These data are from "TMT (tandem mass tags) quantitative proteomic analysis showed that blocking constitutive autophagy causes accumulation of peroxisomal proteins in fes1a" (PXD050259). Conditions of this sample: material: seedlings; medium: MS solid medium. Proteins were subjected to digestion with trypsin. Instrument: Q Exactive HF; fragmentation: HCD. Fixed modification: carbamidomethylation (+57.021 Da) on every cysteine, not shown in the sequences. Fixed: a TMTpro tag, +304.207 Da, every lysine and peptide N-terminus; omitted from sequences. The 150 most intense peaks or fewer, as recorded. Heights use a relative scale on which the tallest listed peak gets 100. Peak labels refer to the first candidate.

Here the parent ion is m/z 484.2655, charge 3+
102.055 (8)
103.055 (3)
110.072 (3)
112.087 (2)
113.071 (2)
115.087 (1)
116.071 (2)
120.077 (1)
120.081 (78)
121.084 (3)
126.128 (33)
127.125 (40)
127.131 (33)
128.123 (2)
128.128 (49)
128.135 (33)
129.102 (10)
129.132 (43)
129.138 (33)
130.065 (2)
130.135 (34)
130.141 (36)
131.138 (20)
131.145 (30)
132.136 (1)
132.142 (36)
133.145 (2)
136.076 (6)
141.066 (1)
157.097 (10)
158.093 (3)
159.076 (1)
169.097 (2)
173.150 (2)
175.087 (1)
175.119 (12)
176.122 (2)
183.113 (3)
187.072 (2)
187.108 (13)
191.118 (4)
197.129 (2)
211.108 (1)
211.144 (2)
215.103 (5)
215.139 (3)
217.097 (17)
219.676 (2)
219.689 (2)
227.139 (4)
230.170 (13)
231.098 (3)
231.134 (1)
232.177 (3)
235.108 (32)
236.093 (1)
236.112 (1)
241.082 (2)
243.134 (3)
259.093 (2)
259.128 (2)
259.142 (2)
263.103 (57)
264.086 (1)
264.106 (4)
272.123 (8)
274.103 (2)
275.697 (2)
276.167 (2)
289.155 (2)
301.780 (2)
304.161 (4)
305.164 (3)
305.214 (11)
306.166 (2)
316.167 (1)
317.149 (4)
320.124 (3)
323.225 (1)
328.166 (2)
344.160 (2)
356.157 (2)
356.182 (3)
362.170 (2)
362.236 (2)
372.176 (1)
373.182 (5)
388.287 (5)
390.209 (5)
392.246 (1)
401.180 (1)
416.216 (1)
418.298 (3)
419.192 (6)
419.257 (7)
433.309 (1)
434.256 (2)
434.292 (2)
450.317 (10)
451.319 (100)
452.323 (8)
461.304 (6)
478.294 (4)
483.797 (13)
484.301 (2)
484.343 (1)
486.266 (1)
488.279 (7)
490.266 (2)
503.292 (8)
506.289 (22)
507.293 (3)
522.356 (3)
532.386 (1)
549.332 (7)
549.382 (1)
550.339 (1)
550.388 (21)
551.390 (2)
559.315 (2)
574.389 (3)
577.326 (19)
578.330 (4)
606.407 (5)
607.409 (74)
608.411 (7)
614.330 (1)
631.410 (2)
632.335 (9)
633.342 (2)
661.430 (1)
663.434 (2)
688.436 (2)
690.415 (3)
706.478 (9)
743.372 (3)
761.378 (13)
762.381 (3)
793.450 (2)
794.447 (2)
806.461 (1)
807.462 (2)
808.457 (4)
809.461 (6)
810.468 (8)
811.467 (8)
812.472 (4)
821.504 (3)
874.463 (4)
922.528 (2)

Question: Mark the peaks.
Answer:
y1	175.119
y2	276.167
y3	390.209
y4	503.292
y5	632.335
y6	761.378
y7	874.463
b1	419.257
b2	506.289
b3	577.326
b4	690.415
y1-NH3	158.093
y2-NH3	259.142
y3-NH3	373.182
y4-NH3	486.266
y5-H2O	614.330
y6-H2O	743.372
b2-H2O	488.279
b3-H2O	559.315
a2	478.294
a3	549.332
immonium E	102.055
immonium R-NH3	112.087
intact tag	305.214
tag reporter	126.128
tag reporter	127.125
tag reporter	127.131
tag reporter	128.123
tag reporter	128.128
tag reporter	128.135
tag reporter	129.132
tag reporter	129.138
tag reporter	130.135
tag reporter	130.141
tag reporter	131.138
tag reporter	131.145
tag reporter	132.136
tag reporter	132.142
tag reporter	133.145
y1 iso1	176.122
b2 iso1	507.293
a3 iso1	550.339
b3 iso1	578.330
y5 iso1	633.342
y6 iso1	762.381

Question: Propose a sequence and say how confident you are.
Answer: NSAIEELNTR 99%

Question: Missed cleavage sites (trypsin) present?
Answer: Zero.